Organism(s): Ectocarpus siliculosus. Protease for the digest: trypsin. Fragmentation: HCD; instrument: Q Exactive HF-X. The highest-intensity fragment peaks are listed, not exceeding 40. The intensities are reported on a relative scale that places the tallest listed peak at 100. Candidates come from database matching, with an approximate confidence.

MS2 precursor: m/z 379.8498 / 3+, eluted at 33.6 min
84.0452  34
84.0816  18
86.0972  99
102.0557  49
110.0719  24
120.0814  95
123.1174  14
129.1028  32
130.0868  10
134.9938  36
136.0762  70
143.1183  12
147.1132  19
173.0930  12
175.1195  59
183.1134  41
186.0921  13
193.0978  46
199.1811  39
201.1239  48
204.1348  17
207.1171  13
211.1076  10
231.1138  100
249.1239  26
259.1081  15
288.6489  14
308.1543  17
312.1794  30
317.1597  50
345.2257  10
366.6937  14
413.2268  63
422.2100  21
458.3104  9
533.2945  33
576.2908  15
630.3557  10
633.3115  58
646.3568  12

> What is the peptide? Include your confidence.
EFEVGYTHR
Estimated confidence: high

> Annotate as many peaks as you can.
84.0452  imm E-H2O
102.0557  a1
110.0719  imm H
120.0814  imm F
136.0762  imm Y
175.1195  y1
207.1171  y3++
249.1239  a2
259.1081  b2-H2O
288.6489  y4++
308.1543  y5-H2O++
312.1794  y2
317.1597  y5++
366.6937  y6++
413.2268  y3
422.2100  y7-H2O++
576.2908  y4
633.3115  y5

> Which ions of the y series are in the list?
y1, y2, y3, y4, y5 and y6.

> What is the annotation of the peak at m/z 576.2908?
m/z 576.2908 is labelled y4, which refers to the last 4 residues (YTHR), charge 1+.

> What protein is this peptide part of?
BRO1 domain-containing protein (Esi_0017_0013, D7FMH5), residues 698 to 706.